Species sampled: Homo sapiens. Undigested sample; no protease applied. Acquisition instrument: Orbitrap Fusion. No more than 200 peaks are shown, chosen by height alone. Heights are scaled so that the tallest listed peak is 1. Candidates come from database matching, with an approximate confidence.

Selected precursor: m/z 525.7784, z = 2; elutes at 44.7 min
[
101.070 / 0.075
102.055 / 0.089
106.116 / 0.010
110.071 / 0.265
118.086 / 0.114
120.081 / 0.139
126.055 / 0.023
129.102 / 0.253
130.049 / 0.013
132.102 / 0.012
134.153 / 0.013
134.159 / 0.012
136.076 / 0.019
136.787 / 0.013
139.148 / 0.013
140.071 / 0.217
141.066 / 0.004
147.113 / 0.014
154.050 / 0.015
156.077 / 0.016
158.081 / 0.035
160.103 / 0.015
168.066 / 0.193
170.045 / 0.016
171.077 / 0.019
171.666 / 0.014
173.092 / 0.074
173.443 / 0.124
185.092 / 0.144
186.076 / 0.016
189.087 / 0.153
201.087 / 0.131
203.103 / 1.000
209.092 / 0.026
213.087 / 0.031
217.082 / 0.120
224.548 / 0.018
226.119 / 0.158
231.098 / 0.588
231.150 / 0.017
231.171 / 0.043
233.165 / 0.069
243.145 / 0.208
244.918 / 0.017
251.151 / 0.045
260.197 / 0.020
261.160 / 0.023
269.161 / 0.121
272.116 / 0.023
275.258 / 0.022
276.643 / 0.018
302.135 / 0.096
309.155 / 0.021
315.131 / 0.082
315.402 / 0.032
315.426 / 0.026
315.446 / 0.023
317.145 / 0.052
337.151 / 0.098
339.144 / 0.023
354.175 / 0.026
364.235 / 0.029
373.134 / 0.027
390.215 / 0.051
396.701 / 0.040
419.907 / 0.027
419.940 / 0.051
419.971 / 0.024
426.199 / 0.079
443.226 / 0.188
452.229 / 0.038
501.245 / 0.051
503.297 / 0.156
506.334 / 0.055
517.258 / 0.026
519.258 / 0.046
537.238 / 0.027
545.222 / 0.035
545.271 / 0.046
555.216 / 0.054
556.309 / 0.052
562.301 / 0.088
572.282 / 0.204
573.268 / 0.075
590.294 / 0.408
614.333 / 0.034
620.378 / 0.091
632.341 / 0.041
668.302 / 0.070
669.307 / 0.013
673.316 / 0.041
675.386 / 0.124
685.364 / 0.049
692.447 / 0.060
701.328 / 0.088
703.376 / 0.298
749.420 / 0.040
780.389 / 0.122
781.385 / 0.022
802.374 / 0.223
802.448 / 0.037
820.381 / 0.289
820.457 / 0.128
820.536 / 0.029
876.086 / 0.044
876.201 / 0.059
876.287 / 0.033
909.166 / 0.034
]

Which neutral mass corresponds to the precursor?
Neutral mass = 2 × (m/z − 1.00728) = 1049.542 Da.

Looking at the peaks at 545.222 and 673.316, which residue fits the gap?
Peak-to-peak difference 128.094; matches lysine (K), residue mass 128.095.

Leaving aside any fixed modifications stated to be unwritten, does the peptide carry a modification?
None to report.

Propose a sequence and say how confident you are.
TEAENKFLV
Confidence in the match: very strong

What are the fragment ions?
* 203.103 = a2+
* 231.098 = b2+
* 820.381 = b7+
* 802.374 = b7-H2O+
* 443.226 = AENK internal
* 503.297 = NKFL internal
* 120.081 = immonium F
* 820.457 = y7+
* 118.086 = y1+
* 302.135 = b3+
* 620.378 = y5+
* 102.055 = immonium E
* 315.131 = AEN internal
* 506.334 = y4+
* 390.215 = NKF internal
* 519.258 = ENKF internal
* 231.171 = y2+
* 673.316 = b6+
* 749.420 = y6+
* 802.448 = y7-H2O+
* 545.222 = b5+
* 213.087 = b2-H2O+